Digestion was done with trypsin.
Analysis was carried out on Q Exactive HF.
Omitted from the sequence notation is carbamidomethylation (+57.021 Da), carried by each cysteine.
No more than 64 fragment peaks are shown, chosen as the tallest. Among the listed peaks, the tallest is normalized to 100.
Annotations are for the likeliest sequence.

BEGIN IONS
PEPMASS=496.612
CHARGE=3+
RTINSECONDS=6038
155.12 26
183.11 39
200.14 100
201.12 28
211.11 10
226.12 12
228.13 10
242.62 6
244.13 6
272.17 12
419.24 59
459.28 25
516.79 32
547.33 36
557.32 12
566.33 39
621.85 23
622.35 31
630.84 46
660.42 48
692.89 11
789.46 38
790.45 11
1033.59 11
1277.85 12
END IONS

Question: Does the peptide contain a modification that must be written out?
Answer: No modifications to list.

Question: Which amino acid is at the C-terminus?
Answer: F, phenylalanine.

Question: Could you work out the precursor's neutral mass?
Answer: 1486.814 Da, the result of (m/z minus 1.00728) times 3.

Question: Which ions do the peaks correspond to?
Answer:
419.24	y3
547.33	y4
660.42	y5
789.46	y6
459.28	y7(2+)
516.79	y8(2+)
566.33	y9(2+)
630.84	y10(2+)
228.13	b2
557.32	y9-H2O(2+)
621.85	y10-H2O(2+)
211.11	b2-NH3
200.14	a2
244.13	int(DK)
622.35	y10-H2O(2+) isotope

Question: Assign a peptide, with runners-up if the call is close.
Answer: NLEVDKEIKPRF
Posterior probability: 99%